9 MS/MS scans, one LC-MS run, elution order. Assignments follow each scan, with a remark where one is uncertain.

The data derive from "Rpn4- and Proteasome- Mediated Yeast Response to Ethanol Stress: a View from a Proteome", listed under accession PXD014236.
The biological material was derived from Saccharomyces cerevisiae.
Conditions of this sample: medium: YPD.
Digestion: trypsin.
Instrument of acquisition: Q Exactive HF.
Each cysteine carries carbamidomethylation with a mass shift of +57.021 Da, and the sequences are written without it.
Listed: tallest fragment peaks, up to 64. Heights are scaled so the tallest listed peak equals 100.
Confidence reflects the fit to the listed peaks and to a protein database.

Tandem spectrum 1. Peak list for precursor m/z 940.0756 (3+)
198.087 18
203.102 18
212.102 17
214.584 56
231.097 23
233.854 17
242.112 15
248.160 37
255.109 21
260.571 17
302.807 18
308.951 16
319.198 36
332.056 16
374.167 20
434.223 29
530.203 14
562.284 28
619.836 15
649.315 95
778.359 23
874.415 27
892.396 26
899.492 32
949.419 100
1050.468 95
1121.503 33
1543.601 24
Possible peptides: {"GSQTTTNDSKEESTTEATGNESQDATK with an M+1 precursor": "favoured", "SGQTTTNDSKEESTTEATGNESQDATK with an M+1 precursor": "outside chance"}
Explained peaks for the leading candidate: int(TT) at 203.102 | int(TE) at 231.097 | y2+ at 248.160 | b3-H2O+ at 255.109 | y3+ at 319.198 | b4+ at 374.167 | y4+ at 434.223 | y5+ at 562.284 | y6+ at 649.315 | y7+ at 778.359 | y8+ at 892.396 | y9+ at 949.419 | y10+ at 1050.468 | y11+ at 1121.503

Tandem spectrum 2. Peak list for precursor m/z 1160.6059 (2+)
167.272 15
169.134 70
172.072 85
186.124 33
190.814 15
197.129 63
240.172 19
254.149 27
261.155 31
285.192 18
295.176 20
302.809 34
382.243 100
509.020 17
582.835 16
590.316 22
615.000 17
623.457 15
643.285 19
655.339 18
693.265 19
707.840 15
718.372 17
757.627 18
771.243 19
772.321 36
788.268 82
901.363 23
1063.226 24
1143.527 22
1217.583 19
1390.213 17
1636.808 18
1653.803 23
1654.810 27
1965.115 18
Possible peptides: {"GNIPVGKPGSGATHNTLGATLDNK with an M+1 precursor": "uncertain"}
Explained peaks: b2+ at 172.072 | y2+ at 261.155 | y5+ at 590.316 | y7+ at 718.372 | y17+ at 1653.803 | y17+ M+1 at 1654.810

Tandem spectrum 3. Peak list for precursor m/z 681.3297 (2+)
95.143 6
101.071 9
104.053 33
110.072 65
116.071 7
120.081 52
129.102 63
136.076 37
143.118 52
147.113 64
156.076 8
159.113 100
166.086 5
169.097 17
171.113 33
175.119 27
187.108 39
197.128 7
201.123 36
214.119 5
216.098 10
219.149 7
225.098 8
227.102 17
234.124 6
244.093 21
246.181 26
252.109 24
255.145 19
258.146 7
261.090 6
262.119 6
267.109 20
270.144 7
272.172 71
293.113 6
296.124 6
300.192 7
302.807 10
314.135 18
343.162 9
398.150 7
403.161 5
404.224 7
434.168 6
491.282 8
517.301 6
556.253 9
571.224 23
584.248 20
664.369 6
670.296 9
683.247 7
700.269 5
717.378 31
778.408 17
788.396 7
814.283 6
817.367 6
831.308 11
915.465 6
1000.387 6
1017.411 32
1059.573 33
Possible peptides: {"SVMEHNFGDVVK": "secure"}
Chemical formula: C59H92N16O19S; Backbone bonds with an ion: 8 of 11
Explained peaks: imm. M at 104.053 | imm. H at 110.072 | imm. F at 120.081 | y1-H2O+ at 129.102 | y1+ at 147.113 | a2+ at 159.113 | b2-H2O+ at 169.097 | b2+ at 187.108 | y2+ at 246.181 | int(MEH) at 398.150 | int(NFGD) at 434.168 | y5+ at 517.301 | a5+ at 556.253 | b5+ at 584.248 | y6+ at 664.369 | y7+ at 778.408 | y8+ at 915.465 | b9-NH3+ at 1000.387 | b9+ at 1017.411

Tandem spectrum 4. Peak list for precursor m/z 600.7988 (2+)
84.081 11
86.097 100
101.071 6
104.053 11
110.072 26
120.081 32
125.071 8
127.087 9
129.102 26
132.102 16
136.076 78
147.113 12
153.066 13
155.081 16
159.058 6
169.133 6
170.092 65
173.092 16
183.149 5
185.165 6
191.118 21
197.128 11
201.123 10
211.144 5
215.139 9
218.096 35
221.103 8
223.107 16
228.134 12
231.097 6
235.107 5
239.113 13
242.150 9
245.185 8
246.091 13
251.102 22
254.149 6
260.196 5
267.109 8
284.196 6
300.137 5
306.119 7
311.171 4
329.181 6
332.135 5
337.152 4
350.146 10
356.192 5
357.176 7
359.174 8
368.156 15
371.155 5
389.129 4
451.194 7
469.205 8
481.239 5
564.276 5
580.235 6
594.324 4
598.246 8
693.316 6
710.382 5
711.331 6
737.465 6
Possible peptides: {"NMLTEHTELL": "outside chance"}
Explained peaks: imm. L/I at 86.097 | imm. M at 104.053 | imm. H at 110.072 | y1+ at 132.102 | a2+ at 218.096 | y2+ at 245.185 | b2+ at 246.091 | int(TEH-H2O) at 350.146 | b3+ at 359.174 | int(TEH) at 368.156 | int(TEHT) at 469.205 | int(LTEH) at 481.239 | y5-H2O+ at 594.324

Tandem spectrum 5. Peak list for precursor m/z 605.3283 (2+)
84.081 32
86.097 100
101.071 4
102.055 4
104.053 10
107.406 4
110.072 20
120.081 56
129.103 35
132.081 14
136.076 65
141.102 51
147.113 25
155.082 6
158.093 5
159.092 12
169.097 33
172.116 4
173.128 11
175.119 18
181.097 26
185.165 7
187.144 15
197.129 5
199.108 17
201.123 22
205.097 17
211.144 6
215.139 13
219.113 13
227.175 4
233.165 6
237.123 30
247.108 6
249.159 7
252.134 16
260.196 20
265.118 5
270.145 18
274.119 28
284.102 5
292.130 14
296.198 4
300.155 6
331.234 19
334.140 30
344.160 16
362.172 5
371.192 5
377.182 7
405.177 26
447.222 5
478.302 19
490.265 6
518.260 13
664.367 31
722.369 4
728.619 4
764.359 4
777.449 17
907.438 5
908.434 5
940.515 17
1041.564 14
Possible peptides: {"APTYLGEFALK": "secure"}
Chemical formula: C58H88N12O16; Backbone bonds with an ion: 8 of 10
Explained peaks: imm. K-NH3 at 84.081 | imm. L/I at 86.097 | imm. E at 102.055 | imm. F at 120.081 | y1-H2O+ at 129.103 | imm. Y at 136.076 | a2+ at 141.102 | y1+ at 147.113 | b2+ at 169.097 | int(PT-H2O) at 181.097 | int(PT) at 199.108 | int(FA) at 219.113 | int(TY-CO) at 237.123 | int(TY-H2O) at 247.108 | b3-H2O+ at 252.134 | y2+ at 260.196 | int(TY) at 265.118 | b3+ at 270.145 | int(LGE) at 300.155 | y3+ at 331.234 | int(GEF) at 334.140 | int(PTY-H2O) at 344.160 | int(PTY) at 362.172 | int(GEFA) at 405.177 | int(LGEF) at 447.222 | y4+ at 478.302 | y6+ at 664.367 | y7+ at 777.449 | y8+ at 940.515 | y9+ at 1041.564

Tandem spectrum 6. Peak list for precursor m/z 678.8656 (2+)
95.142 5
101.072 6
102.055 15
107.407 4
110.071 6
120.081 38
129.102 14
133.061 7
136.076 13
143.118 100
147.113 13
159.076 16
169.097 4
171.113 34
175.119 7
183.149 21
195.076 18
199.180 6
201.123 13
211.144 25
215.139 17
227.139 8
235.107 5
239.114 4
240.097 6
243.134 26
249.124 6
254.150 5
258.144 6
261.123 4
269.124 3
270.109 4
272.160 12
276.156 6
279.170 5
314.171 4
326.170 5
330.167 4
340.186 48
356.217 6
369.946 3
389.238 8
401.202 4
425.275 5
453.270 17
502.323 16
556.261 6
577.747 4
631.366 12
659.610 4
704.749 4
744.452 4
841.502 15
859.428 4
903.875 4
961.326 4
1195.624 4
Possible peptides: {"GIETDPLEILEK": "probable", "GITEDPLEILEK": "outside chance"}
Chemical formula: C60H101N13O22; Backbone bonds with an ion: 9 of 11
Explained peaks for the leading candidate: imm. E at 102.055 | y1-H2O+ at 129.102 | a2+ at 143.118 | y1+ at 147.113 | b2+ at 171.113 | y2-H2O+ at 258.144 | a3+ at 272.160 | y2+ at 276.156 | int(DPL) at 326.170 | int(PLE) at 340.186 | int(LEI) at 356.217 | y3+ at 389.238 | b4+ at 401.202 | int(PLEI) at 453.270 | y4+ at 502.323 | y5+ at 631.366 | y6+ at 744.452 | y7+ at 841.502

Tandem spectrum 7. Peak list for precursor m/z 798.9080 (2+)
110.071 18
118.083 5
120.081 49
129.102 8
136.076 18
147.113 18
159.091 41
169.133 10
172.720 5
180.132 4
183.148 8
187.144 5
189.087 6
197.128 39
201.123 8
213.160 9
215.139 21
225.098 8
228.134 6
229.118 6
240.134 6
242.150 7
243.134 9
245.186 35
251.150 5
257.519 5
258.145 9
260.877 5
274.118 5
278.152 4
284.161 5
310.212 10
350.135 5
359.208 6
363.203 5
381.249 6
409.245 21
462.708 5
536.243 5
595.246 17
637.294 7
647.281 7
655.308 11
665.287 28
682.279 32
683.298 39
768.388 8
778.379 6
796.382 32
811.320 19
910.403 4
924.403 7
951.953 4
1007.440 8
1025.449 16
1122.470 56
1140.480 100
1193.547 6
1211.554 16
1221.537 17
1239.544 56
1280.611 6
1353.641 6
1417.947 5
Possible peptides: {"ESLESHLNDDVIIL": "probable"}
Chemical formula: C69H113N17O26; Backbone bonds with an ion: 6 of 13
Explained peaks: imm. H at 110.071 | a2+ at 189.087 | int(SL) at 201.123 | int(VI) at 213.160 | int(LE-CO) at 215.139 | int(SH) at 225.098 | int(LN) at 228.134 | int(LE) at 243.134 | y2+ at 245.186 | int(HL) at 251.150 | a6+ at 655.308 | b6-H2O+ at 665.287 | b6+ at 683.298 | a7+ at 768.388 | b7-H2O+ at 778.379 | b7+ at 796.382 | b9-H2O+ at 1007.440 | b9+ at 1025.449 | b10-H2O+ at 1122.470 | b10+ at 1140.480 | a11+ at 1211.554 | b11-H2O+ at 1221.537 | b11+ at 1239.544

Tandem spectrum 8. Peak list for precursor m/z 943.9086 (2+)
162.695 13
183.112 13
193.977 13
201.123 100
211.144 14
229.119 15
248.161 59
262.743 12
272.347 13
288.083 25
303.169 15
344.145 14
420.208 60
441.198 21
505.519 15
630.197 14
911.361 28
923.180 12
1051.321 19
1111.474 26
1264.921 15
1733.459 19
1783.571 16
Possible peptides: {"DIDDGFLSLMNMDGDTK": "probable"}
Chemical formula: C78H123N19O31S2; Backbone bonds with an ion: 6 of 16
Explained peaks: a2+ at 201.123 | b2+ at 229.119 | y2+ at 248.161 | int(DDG) at 288.083 | b3+ at 344.145 | y4+ at 420.208 | y8+ at 911.361 | y10+ at 1111.474

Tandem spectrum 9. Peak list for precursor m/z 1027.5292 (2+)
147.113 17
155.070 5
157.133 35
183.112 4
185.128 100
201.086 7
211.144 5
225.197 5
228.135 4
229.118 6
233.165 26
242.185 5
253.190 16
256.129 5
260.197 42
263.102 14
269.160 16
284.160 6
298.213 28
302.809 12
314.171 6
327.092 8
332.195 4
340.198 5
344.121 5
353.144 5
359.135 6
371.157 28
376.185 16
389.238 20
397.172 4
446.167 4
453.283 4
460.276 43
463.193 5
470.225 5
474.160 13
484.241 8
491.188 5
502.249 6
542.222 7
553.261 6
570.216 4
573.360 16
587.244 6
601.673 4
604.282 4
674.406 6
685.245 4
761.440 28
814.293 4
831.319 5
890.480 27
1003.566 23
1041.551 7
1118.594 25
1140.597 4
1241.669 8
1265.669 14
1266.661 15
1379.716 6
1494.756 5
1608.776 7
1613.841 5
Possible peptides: {"LALFDNNFDLESTLAELK with an M+1 precursor": "secure"}
Chemical formula: C93H145N21O31; Backbone bonds with an ion: 15 of 17
Explained peaks: y1+ at 147.113 | a2+ at 157.133 | b2+ at 185.128 | int(AE) at 201.086 | int(DL) at 229.118 | y2-H2O+ at 242.185 | y2+ at 260.197 | int(FD) at 263.102 | b3+ at 298.213 | int(LAE) at 314.171 | int(ALF) at 332.195 | int(DNN) at 344.121 | int(LFD) at 376.185 | y3+ at 389.238 | y4+ at 460.276 | int(FDNN) at 491.188 | y5+ at 573.360 | y6+ at 674.406 | y7+ at 761.440 | y8+ at 890.480 | y9+ at 1003.566 | y10+ at 1118.594 | y11+ at 1265.669 | y12+ at 1379.716 | y14+ at 1608.776